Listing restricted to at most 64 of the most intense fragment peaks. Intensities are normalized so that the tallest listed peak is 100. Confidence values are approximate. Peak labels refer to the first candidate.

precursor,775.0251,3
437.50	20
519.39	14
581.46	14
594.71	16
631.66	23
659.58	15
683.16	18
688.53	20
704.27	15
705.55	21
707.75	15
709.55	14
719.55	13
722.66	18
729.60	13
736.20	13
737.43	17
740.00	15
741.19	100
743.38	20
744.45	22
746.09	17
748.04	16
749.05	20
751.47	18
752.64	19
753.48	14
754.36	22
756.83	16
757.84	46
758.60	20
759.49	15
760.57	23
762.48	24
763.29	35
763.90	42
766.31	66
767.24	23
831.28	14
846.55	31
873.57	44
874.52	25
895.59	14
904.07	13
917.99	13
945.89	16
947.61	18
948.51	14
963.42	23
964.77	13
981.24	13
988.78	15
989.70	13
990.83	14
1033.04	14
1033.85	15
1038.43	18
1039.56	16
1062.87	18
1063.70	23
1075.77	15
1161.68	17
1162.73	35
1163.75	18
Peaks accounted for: y4 (519.39), y6 +SV (705.55), y8 +PA (873.57), y8++ (437.50), y9 +D (988.78), y10 +S (1075.77), y11 +S (1162.73), y12++ +V (631.66), y17++ (831.28), b12 (1161.68), b12++ (581.46), y6-NH3 (688.53), y11 M+1 (1163.75)
Rank 1: FEEVSAGN(deam)GAVVSSDPASVNEEK
Confidence in the match: 50%
Next best: other, 50%
Measured neutral mass: 2322.053 Da

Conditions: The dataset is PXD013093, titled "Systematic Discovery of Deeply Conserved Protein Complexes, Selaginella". The sample is from Selaginella moellendorffii. Conditions of this sample: run type: fraction series; material: green tissue; extract: native protein extract, size exclusion chromatography; fraction: SEC fraction 05. Proteins were digested with trypsin. Mass spectrometer used: Orbitrap Fusion Lumos. Fragment masses are of low resolution, good to about 0.5 m/z.